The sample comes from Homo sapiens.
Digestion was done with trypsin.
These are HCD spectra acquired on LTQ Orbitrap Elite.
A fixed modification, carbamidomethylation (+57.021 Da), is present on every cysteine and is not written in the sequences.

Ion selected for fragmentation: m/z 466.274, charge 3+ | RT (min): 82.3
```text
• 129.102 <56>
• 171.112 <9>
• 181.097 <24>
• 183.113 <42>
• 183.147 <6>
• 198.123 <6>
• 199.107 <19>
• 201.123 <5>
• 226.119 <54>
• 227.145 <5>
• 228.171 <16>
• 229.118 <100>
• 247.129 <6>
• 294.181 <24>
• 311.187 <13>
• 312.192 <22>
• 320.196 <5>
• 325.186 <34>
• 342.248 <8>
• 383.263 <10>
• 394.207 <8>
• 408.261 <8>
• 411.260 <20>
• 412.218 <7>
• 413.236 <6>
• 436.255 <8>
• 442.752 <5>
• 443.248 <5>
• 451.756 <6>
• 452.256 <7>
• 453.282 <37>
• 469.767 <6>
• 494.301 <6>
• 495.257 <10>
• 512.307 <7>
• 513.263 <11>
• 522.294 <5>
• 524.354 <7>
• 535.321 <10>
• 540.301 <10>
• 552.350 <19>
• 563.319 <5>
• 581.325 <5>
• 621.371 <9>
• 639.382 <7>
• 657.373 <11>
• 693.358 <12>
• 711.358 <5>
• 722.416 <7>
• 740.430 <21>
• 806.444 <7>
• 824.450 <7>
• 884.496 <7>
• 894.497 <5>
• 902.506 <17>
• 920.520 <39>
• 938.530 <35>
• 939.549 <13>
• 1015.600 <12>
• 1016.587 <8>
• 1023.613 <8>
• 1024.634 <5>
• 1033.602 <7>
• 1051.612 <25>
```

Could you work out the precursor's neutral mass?
1395.800 Da, the result of (m/z minus 1.00728) times 3.

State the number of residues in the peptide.
13 amino acid residues.

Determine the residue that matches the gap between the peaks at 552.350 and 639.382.
The gap amounts to 87.032; the matching residue is serine (S) at residue mass 87.032.

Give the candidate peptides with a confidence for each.
KVPQVSTPTLVEV (very strong)

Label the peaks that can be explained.
int. TP-28 = 171.112, int. TP-18 = 181.097, int. PQ-28 = 198.123, int. TP = 199.107, int. PQ = 226.119, b4^2+ = 227.145, b2 = 228.171, y2-18 = 229.118, y2 = 247.129, int. PTL-18 = 294.181, b6-18^2+ = 311.187, int. PTL = 312.192, b6^2+ = 320.196, int. VPQ = 325.186, int. PTLV = 411.260, int. PQVS = 412.218, b4-17 = 436.255, int. TLVE = 443.248, b4 = 453.282, b9^2+ = 469.767, int. PQVST = 513.263, a5 = 524.354, b5-17 = 535.321, int. PTLVE = 540.301, b5 = 552.350, b6-18 = 621.371, b6 = 639.382, b7-18 = 722.416, b7 = 740.430, b9-18 = 920.520, b9 = 938.530, a10 = 1023.613, b10-18 = 1033.602, b10 = 1051.612

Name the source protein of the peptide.
Albumin (ALB, P02768), residues 438 to 450; number of other genes with the same peptide: 1.

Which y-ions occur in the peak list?
y2.